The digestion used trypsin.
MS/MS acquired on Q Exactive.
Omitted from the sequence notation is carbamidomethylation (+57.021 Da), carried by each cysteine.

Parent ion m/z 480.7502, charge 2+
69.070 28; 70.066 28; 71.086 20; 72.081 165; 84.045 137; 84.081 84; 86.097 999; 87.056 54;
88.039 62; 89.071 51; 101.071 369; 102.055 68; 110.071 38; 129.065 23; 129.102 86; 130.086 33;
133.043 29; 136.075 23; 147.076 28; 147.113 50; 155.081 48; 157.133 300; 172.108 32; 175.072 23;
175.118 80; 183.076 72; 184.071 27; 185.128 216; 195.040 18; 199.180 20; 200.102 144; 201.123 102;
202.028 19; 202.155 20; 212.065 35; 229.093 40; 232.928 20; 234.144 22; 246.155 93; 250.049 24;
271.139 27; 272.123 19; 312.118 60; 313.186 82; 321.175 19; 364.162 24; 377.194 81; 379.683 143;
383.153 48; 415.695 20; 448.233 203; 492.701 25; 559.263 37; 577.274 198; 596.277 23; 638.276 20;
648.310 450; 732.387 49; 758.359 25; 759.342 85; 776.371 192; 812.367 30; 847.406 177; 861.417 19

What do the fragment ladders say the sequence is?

Since the precursor at m/z 480.7502 has charge 2+, its neutral mass is 959.486 Da.

y-ion ladder, read starting at the C-terminus, from H2O plus a proton (19.018):
y1 175.118: +156.100 = R
y2 246.155: +71.037 = A
y3 377.194: +131.039 = M
y4 448.233: +71.039 = A
y5 577.274: +129.041 = E
y6 648.310: +71.036 = A
y7 776.371: +128.061 = Q
y8 847.406: +71.035 = A
Remaining mass between the last y ion and MH+: 113.09 = L/I

b series (read from the N-terminus; start 1.007, a proton):
b2 185.128: +184.121 = a mass that would fit A + L/I
b3 313.186: +128.058 = Q

The sequence assigned to this spectrum is IAQAEAMAR, and its computed mass is 959.486 Da. The mass differences alone cannot distinguish L from I.

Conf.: secure
Marked peaks:
mz,ion
175.118,y1 +R
246.155,y2 +A
377.194,y3 +M
448.233,y4 +A
577.274,y5 +E
648.310,y6 +A
776.371,y7 +Q
847.406,y8 +A
185.128,b2 +IA
313.186,b3 +Q
559.263,y5-18
758.359,y7-18
759.342,y7-17
379.683,y7-18^2
415.695,y8-17^2
157.133,a2
172.108,int(AQ-28)
200.102,int(AQ)
271.139,int(AQA)
272.123,int(AEA)
84.045,imm. E-18
86.097,imm. L/I
101.071,imm. Q
102.055,imm. E